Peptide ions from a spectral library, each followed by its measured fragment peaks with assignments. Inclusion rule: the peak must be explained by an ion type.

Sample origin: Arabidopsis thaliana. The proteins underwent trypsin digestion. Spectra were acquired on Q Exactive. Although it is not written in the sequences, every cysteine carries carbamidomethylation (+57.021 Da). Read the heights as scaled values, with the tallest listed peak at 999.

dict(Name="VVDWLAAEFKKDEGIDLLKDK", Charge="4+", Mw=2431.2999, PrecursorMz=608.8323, peakList=[(390.234, 71, "y3"), (616.406, 122, "y5"), (645.031, 166, "y17+++"), (701.387, 112, "y12++"), (731.423, 85, "y6"), (745.384, 218, "y19+++"), (774.936, 118, "y13++"), (839.460, 101, "y14++"), (874.974, 486, "y15++"), (901.505, 199, "y16-H2O++"), (910.493, 999, "y16++"), (967.035, 762, "y17++"), (1145.609, 99, "y10")])
Probability correct: 99%